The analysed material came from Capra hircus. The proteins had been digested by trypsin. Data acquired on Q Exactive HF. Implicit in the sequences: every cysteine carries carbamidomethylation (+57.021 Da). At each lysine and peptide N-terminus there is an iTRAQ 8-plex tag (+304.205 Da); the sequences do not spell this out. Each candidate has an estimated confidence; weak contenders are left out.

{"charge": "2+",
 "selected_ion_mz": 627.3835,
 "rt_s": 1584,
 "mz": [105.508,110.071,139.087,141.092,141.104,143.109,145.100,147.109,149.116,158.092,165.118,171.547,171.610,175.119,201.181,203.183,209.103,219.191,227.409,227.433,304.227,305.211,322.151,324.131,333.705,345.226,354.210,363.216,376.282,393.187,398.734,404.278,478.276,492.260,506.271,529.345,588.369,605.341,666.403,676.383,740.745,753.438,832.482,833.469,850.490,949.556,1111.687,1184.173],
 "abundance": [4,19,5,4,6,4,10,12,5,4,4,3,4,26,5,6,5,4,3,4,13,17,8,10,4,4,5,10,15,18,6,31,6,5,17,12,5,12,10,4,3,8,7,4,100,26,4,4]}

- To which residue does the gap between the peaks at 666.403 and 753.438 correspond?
  That is a gap of 87.035, so it matches serine (S) (residue mass 87.032).

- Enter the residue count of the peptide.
  Length: 9 residues.

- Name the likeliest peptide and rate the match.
  VPSHAIVAR (very high)

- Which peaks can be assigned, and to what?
  Imm-H (110.071); y1-NH3 (158.092); y1 (175.119); int. HA (209.103); cleaved tag (305.211); int. PSH (322.151); y6++ (333.705); y3 (345.226); b4-H2O++ (354.210); b4++ (363.216); a1 (376.282); int. PSHA (393.187); b5++ (398.734); b1 (404.278); int. PSHAI (506.271); y5 (529.345); b3 (588.369); int. PSHAIV (605.341); y6 (666.403); y7 (753.438); y8-H2O (832.482); y8-NH3 (833.469); y8 (850.490)